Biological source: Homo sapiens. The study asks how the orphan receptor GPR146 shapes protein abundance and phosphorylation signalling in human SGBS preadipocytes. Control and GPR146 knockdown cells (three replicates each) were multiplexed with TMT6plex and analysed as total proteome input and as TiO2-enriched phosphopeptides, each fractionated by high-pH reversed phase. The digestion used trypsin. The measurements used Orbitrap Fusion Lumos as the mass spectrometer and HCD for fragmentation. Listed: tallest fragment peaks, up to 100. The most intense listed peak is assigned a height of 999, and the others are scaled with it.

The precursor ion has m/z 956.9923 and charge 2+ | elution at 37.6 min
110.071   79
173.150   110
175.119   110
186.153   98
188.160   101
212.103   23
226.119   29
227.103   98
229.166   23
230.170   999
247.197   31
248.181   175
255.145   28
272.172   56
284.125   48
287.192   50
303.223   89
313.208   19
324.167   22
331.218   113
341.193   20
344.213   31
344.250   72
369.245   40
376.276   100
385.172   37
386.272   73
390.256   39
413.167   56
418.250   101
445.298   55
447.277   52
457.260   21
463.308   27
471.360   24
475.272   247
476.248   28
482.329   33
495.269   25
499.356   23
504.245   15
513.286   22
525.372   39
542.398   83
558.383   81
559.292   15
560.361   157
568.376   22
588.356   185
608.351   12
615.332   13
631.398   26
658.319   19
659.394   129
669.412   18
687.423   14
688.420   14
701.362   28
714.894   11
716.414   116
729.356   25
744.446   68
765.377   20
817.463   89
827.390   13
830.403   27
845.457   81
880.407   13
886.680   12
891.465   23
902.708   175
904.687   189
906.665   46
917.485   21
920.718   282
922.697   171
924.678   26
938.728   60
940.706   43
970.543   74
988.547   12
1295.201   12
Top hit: (tmt)-TSGLAGEPEGELS(ph)K(tmt) - almost certain
Mods: a TMT 6/10/11-plex tag on the N-terminus, phosphorylation on S13 and a TMT 6/10/11-plex tag on K14; Chemical formula: C73[13C]8H136N17[15N]2O31P; Mass error: +5.4 ppm; Bonds covered: 8 of 13; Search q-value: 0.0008; Neutral mass: 1911.970 Da
Labelled peaks: 376.28 [y1]; 331.22 [b1]; 418.25 [b2]; 475.27 [b3]; 588.36 [b4]; 659.39 [b5]; 716.41 [b6]; 845.46 [b7]; 445.30 [y2-H3PO4]; 558.38 [y3-H3PO4]; 687.42 [y4-H3PO4]; 744.45 [y5-H3PO4]; 970.54 [y7-H3PO4]; 457.26 [b3-H2O]; 303.22 [a1]; 390.26 [a2]; 447.28 [a3]; 560.36 [a4]; 631.40 [a5]; 688.42 [a6]; 817.46 [a7]; 284.13 [internal GEP]; 413.17 [internal GEPE]; 230.17 [cleaved tag]